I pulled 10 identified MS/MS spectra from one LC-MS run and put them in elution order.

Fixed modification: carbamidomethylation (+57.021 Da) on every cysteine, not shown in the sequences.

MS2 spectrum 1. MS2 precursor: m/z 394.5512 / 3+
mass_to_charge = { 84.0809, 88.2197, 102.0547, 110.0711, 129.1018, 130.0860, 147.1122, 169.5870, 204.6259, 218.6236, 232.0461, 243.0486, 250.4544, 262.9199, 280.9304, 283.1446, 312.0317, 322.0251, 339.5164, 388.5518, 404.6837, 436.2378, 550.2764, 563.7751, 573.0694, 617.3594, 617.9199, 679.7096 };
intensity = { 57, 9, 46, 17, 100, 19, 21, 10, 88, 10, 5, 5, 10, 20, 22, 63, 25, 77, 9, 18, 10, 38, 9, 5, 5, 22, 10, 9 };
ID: ARAHEAGDKVK
Posterior probability: 90%
Close rivals: none
Protein: Spermidine/putrescine ABC transporter-periplasmic subunit (spuD, Q88CJ9)
Measured neutral mass: 1180.632 Da
Fragment annotation:
imm(K-NH3) 84.0809
imm(E) 102.0547
imm(H) 110.0711
y1-H2O+ 129.1018
y1-NH3+ 130.0860
y1+ 147.1122
b4++ 218.6236
b5++ 283.1446
b8++ 404.6837
b4+ 436.2378
y6+ 617.3594

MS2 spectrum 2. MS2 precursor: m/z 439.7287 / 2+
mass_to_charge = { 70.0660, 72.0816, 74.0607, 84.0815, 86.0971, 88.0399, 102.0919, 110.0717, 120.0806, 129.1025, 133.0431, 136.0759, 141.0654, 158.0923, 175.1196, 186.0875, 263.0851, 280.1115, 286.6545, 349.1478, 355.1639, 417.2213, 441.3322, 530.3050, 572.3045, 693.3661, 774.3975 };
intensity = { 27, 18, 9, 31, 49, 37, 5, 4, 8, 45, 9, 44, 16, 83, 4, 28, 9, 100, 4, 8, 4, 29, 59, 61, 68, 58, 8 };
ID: NAYLQNR
Posterior probability: 95%
Close rivals: none
Protein: VacJ lipoprotein (vacJ, Q88KX6)
Measured neutral mass: 877.443 Da
Fragment annotation:
imm(L/I) 86.0971
imm(Y) 136.0759
a2+ 158.0923
y1+ 175.1196
b2+ 186.0875
b3+ 349.1478
y3+ 417.2213
y4+ 530.3050
y5+ 693.3661

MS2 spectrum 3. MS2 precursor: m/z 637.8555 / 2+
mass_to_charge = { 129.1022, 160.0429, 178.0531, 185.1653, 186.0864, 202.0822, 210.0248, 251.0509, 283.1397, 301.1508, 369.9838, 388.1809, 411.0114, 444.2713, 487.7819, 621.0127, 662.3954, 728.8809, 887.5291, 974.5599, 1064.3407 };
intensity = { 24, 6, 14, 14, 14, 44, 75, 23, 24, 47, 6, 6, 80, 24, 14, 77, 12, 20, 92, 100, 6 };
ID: NSVSPSISSLRK
Posterior probability: 90%
Close rivals: none
Protein: DNA-binding transcriptional repressor PuuR-putrescine (puuR, Q88CB3)
Measured neutral mass: 1273.696 Da
Fragment annotation:
y1-H2O+ 129.1022
b2+ 202.0822
b3-H2O+ 283.1397
b3+ 301.1508
b4+ 388.1809
y8++ 444.2713
y9++ 487.7819
y8+ 887.5291
y9+ 974.5599

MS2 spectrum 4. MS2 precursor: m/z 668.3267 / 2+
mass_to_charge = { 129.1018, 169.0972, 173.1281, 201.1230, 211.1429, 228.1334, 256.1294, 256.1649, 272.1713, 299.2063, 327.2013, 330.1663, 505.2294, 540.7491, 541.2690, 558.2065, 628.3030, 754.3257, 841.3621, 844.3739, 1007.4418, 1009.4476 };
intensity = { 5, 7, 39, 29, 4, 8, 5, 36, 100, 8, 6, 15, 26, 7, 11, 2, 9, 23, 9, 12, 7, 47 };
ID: VGVAPASPVCAGGGH
Posterior probability: 90%
Close rivals: none
Protein: DNA-binding transcriptional dual regulator (bolA, Q88M18)
Measured neutral mass: 1334.639 Da
Fragment annotation:
a2+ 129.1018
GVA internal 228.1334
PAS internal 256.1294
b3+ 256.1649
a4+ 299.2063
b4+ 327.2013
y11++ 505.2294
y12++ 540.7491
y6+ 558.2065
y8+ 754.3257
y9+ 841.3621
y11+ 1009.4476
Probably mixed in: SLEYSESPGDPR (2+, m/z 668.81): b2+ 201.1230, y2+ 272.1713, b3+ 330.1663, y5+ 541.2690, y6+ 628.3030, y8+ 844.3739, y9+ 1007.4418

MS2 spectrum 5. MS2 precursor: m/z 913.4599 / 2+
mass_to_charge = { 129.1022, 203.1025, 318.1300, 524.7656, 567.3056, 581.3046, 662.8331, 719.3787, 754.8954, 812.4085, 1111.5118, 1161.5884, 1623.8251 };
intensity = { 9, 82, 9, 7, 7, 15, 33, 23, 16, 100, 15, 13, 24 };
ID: KLASSETHGHIYLADPS
Posterior probability: 90%
Close rivals: none
Protein: Glycosyl transferase, group 2 family protein (PP_1792, Q88LY4)
Measured neutral mass: 1824.905 Da
Fragment annotation:
y2+ 203.1025
y3+ 318.1300
b10++ 524.7656
b11++ 581.3046
b12++ 662.8331
b13++ 719.3787
b14++ 754.8954
b15++ 812.4085
b15+ 1623.8251

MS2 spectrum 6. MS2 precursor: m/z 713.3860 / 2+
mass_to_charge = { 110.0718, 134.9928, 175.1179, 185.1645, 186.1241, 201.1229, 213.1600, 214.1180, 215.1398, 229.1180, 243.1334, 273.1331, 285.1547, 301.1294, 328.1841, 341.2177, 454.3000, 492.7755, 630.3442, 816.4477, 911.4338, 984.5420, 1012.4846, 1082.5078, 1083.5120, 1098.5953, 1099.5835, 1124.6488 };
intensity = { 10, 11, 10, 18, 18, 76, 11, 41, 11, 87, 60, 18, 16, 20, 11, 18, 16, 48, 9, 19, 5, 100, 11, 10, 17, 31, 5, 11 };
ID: DIVNPATQEVLAR
Posterior probability: 90%
Close rivals: none
Protein: methylmalonate-semialdehyde dehydrogenase (CoA acylating) (mmsA-II, Q88E01)
Measured neutral mass: 1424.757 Da
Fragment annotation:
y1+ 175.1179
IV-CO internal 185.1645
VN-CO internal 186.1241
a2+ 201.1229
IV internal 213.1600
VN internal 214.1180
b2+ 229.1180
b3+ 328.1841
y9++ 492.7755
y7+ 816.4477
y9+ 984.5420
y10+ 1098.5953

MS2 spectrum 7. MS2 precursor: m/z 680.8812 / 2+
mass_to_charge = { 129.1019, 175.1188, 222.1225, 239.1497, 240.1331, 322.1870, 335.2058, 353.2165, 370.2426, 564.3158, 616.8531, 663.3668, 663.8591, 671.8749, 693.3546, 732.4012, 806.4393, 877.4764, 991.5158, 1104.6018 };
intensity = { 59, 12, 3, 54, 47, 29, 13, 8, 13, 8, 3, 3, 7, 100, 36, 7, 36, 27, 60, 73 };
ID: QKLNAIELEFR
Posterior probability: 99%
Close rivals: none
Protein: Amidophosphoribosyltransferase (purF, Q88LD5)
Measured neutral mass: 1359.748 Da
Fragment annotation:
y1+ 175.1188
b2-H2O+ 239.1497
b2-NH3+ 240.1331
y2+ 322.1870
b3-NH3+ 353.2165
b3+ 370.2426
y4+ 564.3158
y10++ 616.8531
prec-H2O++ 671.8749
y5+ 693.3546
y6+ 806.4393
y7+ 877.4764
y8+ 991.5158
y9+ 1104.6018

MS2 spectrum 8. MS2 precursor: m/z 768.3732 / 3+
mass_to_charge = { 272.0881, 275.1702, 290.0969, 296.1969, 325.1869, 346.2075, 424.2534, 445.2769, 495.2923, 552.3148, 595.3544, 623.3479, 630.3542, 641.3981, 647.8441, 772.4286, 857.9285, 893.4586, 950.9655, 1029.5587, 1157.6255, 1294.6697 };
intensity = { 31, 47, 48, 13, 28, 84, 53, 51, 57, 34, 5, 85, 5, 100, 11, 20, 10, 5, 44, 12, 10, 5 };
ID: SSDIDAFCIHQGSAAIVDAVAR
Posterior probability: 90%
Close rivals: none
Protein: Beta-ketoacyl-acyl-carrier-protein synthase I (PP_4379, Q88ES4)
Measured neutral mass: 2302.098 Da
Fragment annotation:
b3-H2O+ 272.0881
b3+ 290.0969
y6+ 630.3542
y13++ 647.8441
y16++ 857.9285
y17++ 893.4586
y18++ 950.9655
y11+ 1029.5587
y12+ 1157.6255
y13+ 1294.6697

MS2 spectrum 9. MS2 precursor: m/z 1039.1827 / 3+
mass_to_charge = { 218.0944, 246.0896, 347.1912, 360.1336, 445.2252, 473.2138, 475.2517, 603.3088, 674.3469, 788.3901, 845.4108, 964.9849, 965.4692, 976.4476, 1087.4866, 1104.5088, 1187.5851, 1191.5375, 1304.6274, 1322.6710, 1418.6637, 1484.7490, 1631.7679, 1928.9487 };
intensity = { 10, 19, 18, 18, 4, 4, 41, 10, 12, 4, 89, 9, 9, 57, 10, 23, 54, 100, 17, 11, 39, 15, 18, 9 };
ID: NMGGLGGLMDKLPSIGGVNLSQMGNAQGAAEK
Posterior probability: 99%
Close rivals: none
Protein: Signal recognition particle protein (ffh, Q88MV7)
Measured neutral mass: 3114.526 Da
Fragment annotation:
a2+ 218.0944
b2+ 246.0896
y3+ 347.1912
b4+ 360.1336
a5+ 445.2252
b5+ 473.2138
y5+ 475.2517
y6+ 603.3088
y7+ 674.3469
y8+ 788.3901
y9+ 845.4108
y20++ 964.9849
y10+ 976.4476
y11-NH3+ 1087.4866
y11+ 1104.5088
b12+ 1187.5851
y12+ 1191.5375
y13+ 1304.6274
y14+ 1418.6637
b15+ 1484.7490
y17+ 1631.7679
y20+ 1928.9487

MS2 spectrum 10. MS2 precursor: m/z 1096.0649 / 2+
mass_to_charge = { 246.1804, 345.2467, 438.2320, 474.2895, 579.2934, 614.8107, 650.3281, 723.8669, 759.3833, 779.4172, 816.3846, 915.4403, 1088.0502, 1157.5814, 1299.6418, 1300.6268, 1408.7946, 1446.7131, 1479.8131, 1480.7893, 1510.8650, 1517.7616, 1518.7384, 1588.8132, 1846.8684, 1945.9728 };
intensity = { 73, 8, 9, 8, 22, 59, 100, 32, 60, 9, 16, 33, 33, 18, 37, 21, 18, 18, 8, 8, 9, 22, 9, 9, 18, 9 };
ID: RAECWIVLEAAFAAEEVVK
Posterior probability: 99%
Close rivals: none
Protein: 30S ribosomal protein S1 (rpsA, Q88M03)
Measured neutral mass: 2190.115 Da
Fragment annotation:
y2+ 246.1804
y3+ 345.2467
y4+ 474.2895
b9++ 579.2934
b10++ 614.8107
b11++ 650.3281
b12++ 723.8669
b13++ 759.3833
b6+ 816.3846
b7+ 915.4403
b9+ 1157.5814
b11+ 1299.6418
b12+ 1446.7131
b13+ 1517.7616
b14+ 1588.8132
b16+ 1846.8684
b17+ 1945.9728

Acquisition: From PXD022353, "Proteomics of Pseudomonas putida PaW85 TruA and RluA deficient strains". The specimen is from Pseudomonas putida KT2440. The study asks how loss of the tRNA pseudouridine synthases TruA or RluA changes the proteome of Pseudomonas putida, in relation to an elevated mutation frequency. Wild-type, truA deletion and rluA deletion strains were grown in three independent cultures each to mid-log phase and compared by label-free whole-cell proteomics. Experimental condition: strain: PaW85 (KT2440 isogenic); material: whole cells; genotype: wild type; medium: M9 glucose + casamino acids; time: mid-log phase. Digestion was done with trypsin. MS used: LTQ Orbitrap XL.